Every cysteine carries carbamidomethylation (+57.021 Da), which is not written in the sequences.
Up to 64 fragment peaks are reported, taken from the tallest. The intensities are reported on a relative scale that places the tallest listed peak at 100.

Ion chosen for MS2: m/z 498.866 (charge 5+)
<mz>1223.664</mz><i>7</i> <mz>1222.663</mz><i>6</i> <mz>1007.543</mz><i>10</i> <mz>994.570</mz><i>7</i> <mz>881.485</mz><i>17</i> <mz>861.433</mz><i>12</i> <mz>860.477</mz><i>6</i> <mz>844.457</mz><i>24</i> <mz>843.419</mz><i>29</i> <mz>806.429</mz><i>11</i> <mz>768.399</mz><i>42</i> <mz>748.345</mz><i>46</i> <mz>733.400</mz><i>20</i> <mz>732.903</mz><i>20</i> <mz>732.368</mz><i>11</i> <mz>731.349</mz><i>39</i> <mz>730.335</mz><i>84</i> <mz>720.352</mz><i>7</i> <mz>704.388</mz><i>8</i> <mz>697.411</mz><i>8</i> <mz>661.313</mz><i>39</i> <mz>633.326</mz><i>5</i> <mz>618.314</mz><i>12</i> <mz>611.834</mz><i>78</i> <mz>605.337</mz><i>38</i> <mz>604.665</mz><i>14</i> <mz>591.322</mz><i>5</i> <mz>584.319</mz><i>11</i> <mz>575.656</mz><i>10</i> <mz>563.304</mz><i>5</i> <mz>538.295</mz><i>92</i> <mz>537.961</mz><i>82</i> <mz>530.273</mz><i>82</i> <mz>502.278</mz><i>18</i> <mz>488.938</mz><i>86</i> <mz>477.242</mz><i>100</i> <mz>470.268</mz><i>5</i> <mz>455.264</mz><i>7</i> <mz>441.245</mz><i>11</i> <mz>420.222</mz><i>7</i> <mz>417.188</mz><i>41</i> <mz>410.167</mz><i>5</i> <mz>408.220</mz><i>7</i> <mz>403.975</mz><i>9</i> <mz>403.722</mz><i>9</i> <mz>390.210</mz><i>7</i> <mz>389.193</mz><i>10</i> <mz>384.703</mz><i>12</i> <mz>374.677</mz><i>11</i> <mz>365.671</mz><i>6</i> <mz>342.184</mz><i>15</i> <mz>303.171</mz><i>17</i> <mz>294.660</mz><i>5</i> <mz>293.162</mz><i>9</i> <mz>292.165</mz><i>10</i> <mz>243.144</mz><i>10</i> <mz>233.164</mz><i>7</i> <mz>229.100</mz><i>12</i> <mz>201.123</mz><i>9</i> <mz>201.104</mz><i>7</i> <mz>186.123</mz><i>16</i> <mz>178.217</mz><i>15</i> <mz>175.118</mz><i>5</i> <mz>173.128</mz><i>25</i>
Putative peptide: EPAHLMSLFGGKPMIIYKGGTSR, confident
Elemental formula: C112H180N30O30S2 | Calculated monoisotopic mass: 2489.2923 Da | Matched intensity: 75% | Backbone bonds with an ion: 14 of 22 | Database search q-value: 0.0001 | Order not shown by the fragments: E1-M6, G11-K12, G20-S22
Labelled peaks:
  173.128 internal SL-CO
  175.118 y1
  186.123 internal GK
  201.104 internal PM-CO
  201.123 internal SL
  229.100 internal PM
  243.144 internal GGK
  292.165 internal YK
  294.660 y6-NH3++
  303.171 y6++
  342.184 internal PMI
  374.677 b7-H2O++
  384.703 y7++
  390.210 internal FGGK
  417.188 b4-H2O
  420.222 y4
  441.245 y8++
  477.242 y5
  488.938 y14+++
  530.273 b5-H2O
  537.961 y15+++
  538.295 y15+++ isotope
  563.304 y10++
  575.656 y16+++
  604.665 y17+++
  605.337 y6
  611.834 y11++
  661.313 b6-H2O
  704.388 y13++
  732.903 y14++
  733.400 y14++ isotope
  748.345 b7-H2O
  768.399 y7
  806.429 y15++
  861.433 b8-H2O
  881.485 y8
  994.570 y9
  1007.543 b18++
  1222.663 y11
  1223.664 y11 isotope

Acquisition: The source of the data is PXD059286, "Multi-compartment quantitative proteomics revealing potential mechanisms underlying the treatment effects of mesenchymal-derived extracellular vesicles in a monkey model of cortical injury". Species of origin: Macaca mulatta. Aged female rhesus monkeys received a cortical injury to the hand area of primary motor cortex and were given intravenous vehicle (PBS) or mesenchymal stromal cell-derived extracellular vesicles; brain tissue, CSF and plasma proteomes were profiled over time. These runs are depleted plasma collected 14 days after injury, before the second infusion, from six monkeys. Recorded for this sample: material: depleted plasma; health: cortical injury of primary motor cortex; time: 14 days after injury (before second infusion). The digesting enzyme was trypsin. Recorded with HCD fragmentation (instrument: Orbitrap Fusion Lumos).